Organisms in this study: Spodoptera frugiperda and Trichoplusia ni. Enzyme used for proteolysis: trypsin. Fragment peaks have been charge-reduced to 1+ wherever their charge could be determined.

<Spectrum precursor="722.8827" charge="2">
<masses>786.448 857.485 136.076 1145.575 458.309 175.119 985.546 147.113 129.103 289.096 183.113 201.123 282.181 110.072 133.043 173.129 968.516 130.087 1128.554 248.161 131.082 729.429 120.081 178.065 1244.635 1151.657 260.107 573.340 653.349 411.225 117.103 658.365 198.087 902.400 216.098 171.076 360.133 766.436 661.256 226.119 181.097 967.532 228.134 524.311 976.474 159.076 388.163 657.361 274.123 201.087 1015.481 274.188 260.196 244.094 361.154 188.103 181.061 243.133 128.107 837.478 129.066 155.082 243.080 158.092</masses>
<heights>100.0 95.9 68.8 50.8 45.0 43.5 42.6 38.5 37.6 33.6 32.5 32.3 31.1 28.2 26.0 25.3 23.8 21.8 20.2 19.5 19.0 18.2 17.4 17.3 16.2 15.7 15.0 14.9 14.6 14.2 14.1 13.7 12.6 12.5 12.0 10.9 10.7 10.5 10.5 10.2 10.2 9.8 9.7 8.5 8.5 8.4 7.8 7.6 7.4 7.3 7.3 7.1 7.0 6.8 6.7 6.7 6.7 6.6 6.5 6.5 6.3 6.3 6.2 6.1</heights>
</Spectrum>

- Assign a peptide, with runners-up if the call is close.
  VTVC(cam)QAGGVDALVR
Match probability: 0.99

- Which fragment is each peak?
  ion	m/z
y_8	786.448
y_9	857.485
y_11	1145.575
y_4	458.309
y_1	175.119
y_10	985.546
internal C(cam)Q	289.096
b_2-H2O	183.113
b_2	201.123
b_3-H2O	282.181
immonium C(cam)	133.043
a_2	173.129
y_10-NH3	968.516
y_11-NH3	1128.554
y_7	729.429
y_12	1244.635
internal VC(cam)	260.107
y_5	573.340
internal C(cam)QA	360.133
y_10-H2O	967.532
internal VC(cam)Q	388.163
y_2	274.188
internal TVC(cam)	361.154
internal AG	129.066
y_1-NH3	158.092

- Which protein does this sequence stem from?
  Armadillo segment polarity protein (SFRICE_013702, A0A2H1WLR9, Spodoptera frugiperda), residues 445 to 458; the same sequence is also encoded elsewhere (other genes: 2).